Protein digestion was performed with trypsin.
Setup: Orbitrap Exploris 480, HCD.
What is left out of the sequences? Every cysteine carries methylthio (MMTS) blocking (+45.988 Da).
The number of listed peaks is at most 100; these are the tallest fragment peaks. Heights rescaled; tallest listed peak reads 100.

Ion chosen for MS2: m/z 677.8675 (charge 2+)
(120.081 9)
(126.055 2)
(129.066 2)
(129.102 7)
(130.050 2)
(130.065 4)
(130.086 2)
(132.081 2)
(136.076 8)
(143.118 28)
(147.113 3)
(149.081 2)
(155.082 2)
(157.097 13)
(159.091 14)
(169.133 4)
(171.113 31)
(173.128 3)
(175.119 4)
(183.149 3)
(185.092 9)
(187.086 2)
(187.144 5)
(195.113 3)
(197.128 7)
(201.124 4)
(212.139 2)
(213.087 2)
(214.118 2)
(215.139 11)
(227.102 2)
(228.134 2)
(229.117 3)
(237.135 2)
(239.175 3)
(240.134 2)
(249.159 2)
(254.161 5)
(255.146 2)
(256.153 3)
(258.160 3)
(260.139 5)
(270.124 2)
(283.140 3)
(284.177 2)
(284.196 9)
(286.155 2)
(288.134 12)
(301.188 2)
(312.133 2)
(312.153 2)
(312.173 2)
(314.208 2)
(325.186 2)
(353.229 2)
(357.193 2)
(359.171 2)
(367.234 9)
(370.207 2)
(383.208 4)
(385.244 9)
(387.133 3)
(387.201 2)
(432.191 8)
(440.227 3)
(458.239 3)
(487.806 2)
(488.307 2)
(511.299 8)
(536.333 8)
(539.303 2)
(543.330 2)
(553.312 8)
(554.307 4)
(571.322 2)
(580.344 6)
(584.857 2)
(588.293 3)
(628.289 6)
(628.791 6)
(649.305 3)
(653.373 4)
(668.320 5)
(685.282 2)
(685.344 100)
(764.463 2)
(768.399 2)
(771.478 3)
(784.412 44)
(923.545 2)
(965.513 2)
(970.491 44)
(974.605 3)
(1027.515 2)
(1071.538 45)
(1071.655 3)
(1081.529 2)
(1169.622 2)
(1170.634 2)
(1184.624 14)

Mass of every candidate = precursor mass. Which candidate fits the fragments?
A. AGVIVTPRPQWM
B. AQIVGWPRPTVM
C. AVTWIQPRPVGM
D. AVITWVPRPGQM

D, AVITWVPRPGQM. Series b and y, matched ions: 2 for A, 0 for B, 5 for C and 12 for D.

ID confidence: secure
What each peak is: 685.344 y6; 1071.538 y9; 784.412 y7; 970.491 y8; 171.113 b2; 143.118 a2; 159.091 imm W; 1184.624 y10; 288.134 internal TW; 215.139 internal IT; 385.244 b4; 284.196 b3; 367.234 b4-18; 432.191 y4; 553.312 b5-18; 197.128 internal VP; 668.320 y6-17; 254.161 internal PR; 187.144 internal IT-28; 260.139 internal TW-28; 169.133 internal VP-28; 383.208 internal WVP; 588.293 y5; 283.140 internal PGQ; 258.160 internal WV-28; 387.201 internal TWV; 286.155 internal WV; 571.322 b5; 270.124 internal TW-18; 923.545 b8; 353.229 internal VPR; 155.082 internal PG; 314.208 internal VIT; 543.330 a5